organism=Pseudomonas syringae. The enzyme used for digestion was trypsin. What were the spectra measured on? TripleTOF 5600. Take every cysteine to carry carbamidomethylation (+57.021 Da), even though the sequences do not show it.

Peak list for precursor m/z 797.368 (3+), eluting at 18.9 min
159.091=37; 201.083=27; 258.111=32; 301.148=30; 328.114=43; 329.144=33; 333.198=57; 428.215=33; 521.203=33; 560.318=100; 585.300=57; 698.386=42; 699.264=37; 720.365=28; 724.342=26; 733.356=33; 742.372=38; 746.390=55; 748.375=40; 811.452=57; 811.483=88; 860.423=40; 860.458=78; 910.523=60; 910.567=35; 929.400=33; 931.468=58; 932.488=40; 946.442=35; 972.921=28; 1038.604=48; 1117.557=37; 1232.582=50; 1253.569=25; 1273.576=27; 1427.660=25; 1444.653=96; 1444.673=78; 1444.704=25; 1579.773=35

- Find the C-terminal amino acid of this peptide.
  It is lysine (K).

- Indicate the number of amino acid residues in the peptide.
  The peptide has 22 residues.

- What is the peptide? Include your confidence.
    AEGAVNSLGM(ox)PDDWANWGGIWK 99%

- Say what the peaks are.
  W immonium 159.091 | b2 201.083 | b3 258.111 | a4 301.148 | PDD internal 328.114 | b4 329.144 | y2 333.198 | b5 428.215 | y5 560.318 | b8 742.372 | y6 746.390 | y7 860.458 | b10-17 929.400 | y8 931.468 | b10 946.442 | y17-18^2 972.921 | y9 1117.557 | y10 1232.582 | y12-17 1427.660 | y12 1444.673

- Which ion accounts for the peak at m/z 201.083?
  Peak at m/z 201.083, assigned b2: the first 2 residues (AE), charge 1+.

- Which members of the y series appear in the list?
  y2, y5, y6, y7, y8, y9, y10 and y12.